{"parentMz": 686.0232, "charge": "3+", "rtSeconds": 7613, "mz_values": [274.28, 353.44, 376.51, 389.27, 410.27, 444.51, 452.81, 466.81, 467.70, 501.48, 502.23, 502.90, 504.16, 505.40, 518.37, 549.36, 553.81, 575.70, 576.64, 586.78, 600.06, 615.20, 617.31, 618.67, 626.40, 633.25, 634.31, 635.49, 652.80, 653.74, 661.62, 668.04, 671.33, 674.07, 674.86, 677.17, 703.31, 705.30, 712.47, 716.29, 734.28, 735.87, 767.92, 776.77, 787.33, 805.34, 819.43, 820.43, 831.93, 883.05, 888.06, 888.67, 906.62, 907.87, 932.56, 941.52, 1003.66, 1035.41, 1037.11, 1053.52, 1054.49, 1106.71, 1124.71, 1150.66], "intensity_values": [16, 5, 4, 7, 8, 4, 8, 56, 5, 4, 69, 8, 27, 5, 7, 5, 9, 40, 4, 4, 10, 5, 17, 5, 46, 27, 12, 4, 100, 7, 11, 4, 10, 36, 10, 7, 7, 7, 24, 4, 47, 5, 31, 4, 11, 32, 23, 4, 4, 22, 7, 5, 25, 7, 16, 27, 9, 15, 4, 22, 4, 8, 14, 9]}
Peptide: (tmt)-SAFVANIAFTATEDDVR
Estimated probability: 99%
Elemental formula: C88[13C]4H143N22[15N]O30 | Mass error: +0.1 ppm | Share of listed intensity explained: 73% | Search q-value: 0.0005 | Precursor neutral mass: 2055.048 Da | Order not fixed by the main ion series: S1-A5
Peak identities: 274.28 -> y2+ | 389.27 -> y3+ | 410.27 -> b6++ | 466.81 -> b7++ | 502.23 -> b8++ | 504.16 -> y4+ | 553.81 -> y10-H2O++ | 575.70 -> b9++ | 615.20 -> y5-H2O+ | 617.31 -> b10-H2O++ or b4-NH3+ | 626.40 -> b10++ | 633.25 -> y5+ | 652.80 -> b11-H2O++ | 705.30 -> b5+ | 712.47 -> b12++ | 716.29 -> y6-H2O+ | 734.28 -> y6+ | 767.92 -> b13-H2O++ | 787.33 -> y7-H2O+ | 805.34 -> y7+ | 819.43 -> b6+ | 820.43 -> b6+ M+1 | 883.05 -> b15-H2O++ | 932.56 -> b7+ | 941.52 -> b16++ | 1003.66 -> b8+ | 1035.41 -> y9-H2O+ | 1053.52 -> y9+ | 1054.49 -> y9+ M+1 | 1150.66 -> b9+

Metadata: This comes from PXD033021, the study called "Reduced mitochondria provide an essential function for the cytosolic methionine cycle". The sample derives from Paratrimastix pyriformis. Sample conditions: material: cells; tmt channels: differential centrifugation subcellular fractions (LOPIT). The digestion used trypsin. Acquisition: CID on Orbitrap Fusion. Fragment masses are of low resolution, good to about 0.5 m/z.